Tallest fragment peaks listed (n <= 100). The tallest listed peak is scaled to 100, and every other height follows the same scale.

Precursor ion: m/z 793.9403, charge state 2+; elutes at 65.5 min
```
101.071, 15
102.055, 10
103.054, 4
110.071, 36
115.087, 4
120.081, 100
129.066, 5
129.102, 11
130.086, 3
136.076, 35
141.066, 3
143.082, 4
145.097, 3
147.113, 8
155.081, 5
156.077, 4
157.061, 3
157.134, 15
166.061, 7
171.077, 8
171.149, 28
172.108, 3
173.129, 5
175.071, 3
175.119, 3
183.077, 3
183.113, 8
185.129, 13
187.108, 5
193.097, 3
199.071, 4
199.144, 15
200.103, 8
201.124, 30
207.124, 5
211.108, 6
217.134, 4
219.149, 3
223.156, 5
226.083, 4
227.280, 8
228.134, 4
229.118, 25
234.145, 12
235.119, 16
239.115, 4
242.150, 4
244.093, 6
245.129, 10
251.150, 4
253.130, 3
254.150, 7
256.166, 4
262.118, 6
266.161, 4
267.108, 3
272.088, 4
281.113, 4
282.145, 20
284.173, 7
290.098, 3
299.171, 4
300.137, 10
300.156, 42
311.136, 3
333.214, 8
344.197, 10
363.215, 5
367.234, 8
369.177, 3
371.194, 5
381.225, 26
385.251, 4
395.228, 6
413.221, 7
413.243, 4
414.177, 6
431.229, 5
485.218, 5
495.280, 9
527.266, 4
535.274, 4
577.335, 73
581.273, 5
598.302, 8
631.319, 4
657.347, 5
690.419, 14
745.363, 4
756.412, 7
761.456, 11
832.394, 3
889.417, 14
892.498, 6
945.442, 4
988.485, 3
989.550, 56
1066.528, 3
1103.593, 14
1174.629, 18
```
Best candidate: EVAIANPMALPFVSK
Est. probability: 0.90
Precursor error: +7.7 ppm | Bonds covered: 12 of 14 | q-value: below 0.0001 | Observed mass: 1585.866 Da
Peak labels: [(102.055, "a1"), (120.081, "immonium F"), (129.102, "y1-H2O"), (130.086, "y1-NH3"), (147.113, "y1"), (157.134, "internal AI-CO"), (185.129, "internal AI"), (187.108, "internal VS"), (201.124, "a2"), (211.108, "b2-H2O"), (217.134, "internal PF-CO"), (229.118, "b2"), (234.145, "y2"), (245.129, "internal PF"), (256.166, "internal AIA"), (282.145, "b3-H2O"), (299.171, "internal IAN"), (300.137, "internal PMA"), (300.156, "b3"), (333.214, "y3"), (344.197, "internal PFV"), (395.228, "b4-H2O"), (413.221, "internal PMAL"), (413.243, "b4"), (414.177, "internal ANPM"), (431.229, "internal PFVS"), (495.280, "y9++"), (577.335, "y5"), (657.347, "internal PMALPF"), (690.419, "y6"), (761.456, "y7"), (892.498, "y8"), (989.550, "y9"), (1103.593, "y10"), (1174.629, "y11")]

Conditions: Protease for the digest: trypsin. Acquired with HCD fragmentation.